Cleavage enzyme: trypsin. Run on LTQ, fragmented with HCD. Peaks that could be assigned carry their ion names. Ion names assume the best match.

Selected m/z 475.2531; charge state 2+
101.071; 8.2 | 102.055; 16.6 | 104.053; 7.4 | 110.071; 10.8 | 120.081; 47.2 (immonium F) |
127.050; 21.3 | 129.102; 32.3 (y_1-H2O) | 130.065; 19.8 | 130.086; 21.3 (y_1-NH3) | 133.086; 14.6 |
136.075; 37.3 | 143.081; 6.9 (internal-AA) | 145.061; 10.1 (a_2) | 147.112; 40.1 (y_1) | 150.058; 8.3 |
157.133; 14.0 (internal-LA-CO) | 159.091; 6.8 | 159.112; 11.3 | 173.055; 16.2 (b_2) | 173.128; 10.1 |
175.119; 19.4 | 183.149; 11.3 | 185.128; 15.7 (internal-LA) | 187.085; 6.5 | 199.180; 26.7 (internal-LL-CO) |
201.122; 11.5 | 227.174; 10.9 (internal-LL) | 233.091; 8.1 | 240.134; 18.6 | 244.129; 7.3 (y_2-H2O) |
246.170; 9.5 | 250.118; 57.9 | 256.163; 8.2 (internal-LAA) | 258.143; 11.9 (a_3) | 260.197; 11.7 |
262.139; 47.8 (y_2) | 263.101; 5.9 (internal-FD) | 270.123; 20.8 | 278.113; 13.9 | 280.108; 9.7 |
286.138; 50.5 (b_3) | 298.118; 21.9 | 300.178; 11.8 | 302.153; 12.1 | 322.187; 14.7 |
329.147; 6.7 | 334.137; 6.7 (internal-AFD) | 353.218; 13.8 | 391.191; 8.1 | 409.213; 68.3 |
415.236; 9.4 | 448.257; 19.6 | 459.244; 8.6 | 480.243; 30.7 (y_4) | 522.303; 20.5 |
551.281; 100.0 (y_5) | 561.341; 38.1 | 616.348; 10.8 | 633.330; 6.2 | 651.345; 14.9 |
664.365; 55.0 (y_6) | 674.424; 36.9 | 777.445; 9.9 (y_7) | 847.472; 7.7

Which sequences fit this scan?
GDLLAAFDK
Certainty: 99%
Close rivals: none found

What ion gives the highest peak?
What appears at m/z 551.281 is y_5, namely the last 5 residues (AAFDK), charge 1+.